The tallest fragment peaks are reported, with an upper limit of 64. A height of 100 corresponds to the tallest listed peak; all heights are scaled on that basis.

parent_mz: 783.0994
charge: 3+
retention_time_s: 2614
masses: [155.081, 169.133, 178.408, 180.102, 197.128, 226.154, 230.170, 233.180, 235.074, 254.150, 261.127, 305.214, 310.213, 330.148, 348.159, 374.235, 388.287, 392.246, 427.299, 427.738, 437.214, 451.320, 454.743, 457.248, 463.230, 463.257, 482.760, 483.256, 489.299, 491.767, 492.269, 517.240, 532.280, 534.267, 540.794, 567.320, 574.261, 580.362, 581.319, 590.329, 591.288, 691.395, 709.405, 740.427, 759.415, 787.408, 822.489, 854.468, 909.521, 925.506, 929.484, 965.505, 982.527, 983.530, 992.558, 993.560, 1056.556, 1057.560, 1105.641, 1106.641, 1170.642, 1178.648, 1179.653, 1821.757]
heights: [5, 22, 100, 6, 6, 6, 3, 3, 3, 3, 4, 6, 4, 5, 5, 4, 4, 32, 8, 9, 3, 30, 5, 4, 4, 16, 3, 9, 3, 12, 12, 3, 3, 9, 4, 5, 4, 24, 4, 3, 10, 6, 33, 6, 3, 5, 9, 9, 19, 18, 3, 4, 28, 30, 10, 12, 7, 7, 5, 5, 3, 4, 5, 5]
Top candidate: (+304.21)-SPPPGNAGPVIM(+15.99)SIEEK(+304.21) [very high]
Monoisotopic mass: 2346.2750 Da
Error: +0.6 ppm
Share of listed intensity explained: 54%
Observed mass: 2346.276 Da
Order not shown by the fragments: P3-G5, P9-V10
Labelled peaks: int GPV (254.150) | intact tag (305.214) | int PVI (310.213) | int IM(+15.99)S-H2O (330.148) | int IM(+15.99)S (348.159) | b(1) (392.246) | int PPGNA (437.214) | y(1) (451.320) | int PVIM(+15.99) (457.248) | int PPPGN (463.230) | b(2) (489.299) | int PPPGNA (534.267) | y(2) (580.362) | y(3)-H2O (691.395) | y(3) (709.405) | b(5) (740.427) | y(4) (822.489) | b(6) (854.468) | y(5) (909.521) | b(7) (925.506) | b(8)-NH3 (965.505) | b(8) (982.527) | b(8) M+1 (983.530) | y(6)-CH4SO (992.558) | y(6)-CH4SO M+1 (993.560) | y(6) (1056.556) | y(6) M+1 (1057.560) | y(7)-CH4SO (1105.641) | y(7)-CH4SO M+1 (1106.641) | b(10) (1178.648) | b(10) M+1 (1179.653)

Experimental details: Sample origin: Homo sapiens. The digesting enzyme was trypsin. Note that the data were acquired on Orbitrap Fusion Lumos with HCD fragmentation.